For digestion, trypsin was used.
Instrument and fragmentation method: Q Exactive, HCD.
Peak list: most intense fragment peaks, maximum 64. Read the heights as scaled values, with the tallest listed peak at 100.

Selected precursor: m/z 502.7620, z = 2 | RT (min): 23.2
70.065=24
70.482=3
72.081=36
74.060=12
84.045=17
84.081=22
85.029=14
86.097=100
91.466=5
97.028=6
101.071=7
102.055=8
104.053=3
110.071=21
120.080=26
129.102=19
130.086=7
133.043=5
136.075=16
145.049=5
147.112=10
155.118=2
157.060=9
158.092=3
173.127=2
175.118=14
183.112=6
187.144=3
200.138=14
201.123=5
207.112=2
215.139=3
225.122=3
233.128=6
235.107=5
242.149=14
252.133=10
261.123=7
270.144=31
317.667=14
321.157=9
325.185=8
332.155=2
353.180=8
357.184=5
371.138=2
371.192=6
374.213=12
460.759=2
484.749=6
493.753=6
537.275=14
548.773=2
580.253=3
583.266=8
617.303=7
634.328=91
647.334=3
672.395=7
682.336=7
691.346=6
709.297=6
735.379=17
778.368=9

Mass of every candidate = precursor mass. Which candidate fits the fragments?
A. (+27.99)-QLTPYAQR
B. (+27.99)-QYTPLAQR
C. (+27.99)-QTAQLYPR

A: (+27.99)-QLTPYAQR.

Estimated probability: 0.90
Peak assignments:
mz,ion
70.065,P immonium
74.060,T immonium
84.045,Q-NH3 immonium
86.097,L/I immonium
101.071,Q immonium
136.075,Y immonium
157.060,b1
158.092,y1-NH3
175.118,y1
187.144,internal-LT-CO
207.112,internal-YA-CO
215.139,internal-LT
233.128,internal-PY-CO
235.107,internal-YA
242.149,a2
252.133,b2-H2O
261.123,internal-PY
270.144,b2
317.667,y5++
353.180,b3-H2O
357.184,y3-NH3
371.192,b3
374.213,y3
493.753,precursor-H2O++
537.275,y4
617.303,y5-NH3
634.328,y5
735.379,y6